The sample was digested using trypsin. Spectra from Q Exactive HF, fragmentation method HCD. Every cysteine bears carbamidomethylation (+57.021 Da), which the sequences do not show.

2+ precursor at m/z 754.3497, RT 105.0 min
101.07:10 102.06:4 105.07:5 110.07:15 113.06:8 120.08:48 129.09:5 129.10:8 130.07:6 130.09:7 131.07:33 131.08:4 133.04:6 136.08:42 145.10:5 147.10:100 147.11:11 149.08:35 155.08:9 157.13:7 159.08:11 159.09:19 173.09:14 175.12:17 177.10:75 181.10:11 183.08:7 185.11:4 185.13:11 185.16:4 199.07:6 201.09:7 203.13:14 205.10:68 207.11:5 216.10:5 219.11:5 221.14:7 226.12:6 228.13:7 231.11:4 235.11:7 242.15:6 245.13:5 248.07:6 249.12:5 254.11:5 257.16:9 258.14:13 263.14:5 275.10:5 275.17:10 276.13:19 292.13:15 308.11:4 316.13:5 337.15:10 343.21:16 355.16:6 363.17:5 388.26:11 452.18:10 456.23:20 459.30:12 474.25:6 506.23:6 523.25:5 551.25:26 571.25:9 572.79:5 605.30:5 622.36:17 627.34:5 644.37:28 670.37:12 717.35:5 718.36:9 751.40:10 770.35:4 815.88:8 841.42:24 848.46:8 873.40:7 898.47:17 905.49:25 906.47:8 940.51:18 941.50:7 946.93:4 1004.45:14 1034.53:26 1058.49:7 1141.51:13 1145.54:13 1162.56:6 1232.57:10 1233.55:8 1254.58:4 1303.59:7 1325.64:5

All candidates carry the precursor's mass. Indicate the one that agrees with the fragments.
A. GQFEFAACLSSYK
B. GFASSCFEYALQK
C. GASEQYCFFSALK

Answer: B
Matching the b and y ions to the spectrum gives 1 for A, 14 for B and 2 for C.

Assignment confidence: almost certain, 99%
Identified fragments: {"101.07": "imm. Q", "102.06": "imm. E", "120.08": "imm. F", "129.10": "y1-H2O", "130.09": "y1-NH3", "133.04": "imm. C(cam)", "136.08": "imm. Y", "147.11": "y1", "177.10": "a2", "205.10": "b2", "257.16": "y2-H2O", "258.14": "y2-NH3", "275.17": "y2", "276.13": "b3", "363.17": "b4", "388.26": "y3", "459.30": "y4", "622.36": "y5", "751.40": "y6", "898.47": "y7", "1058.49": "y8", "1145.54": "y9", "1232.57": "y10", "1303.59": "y11"}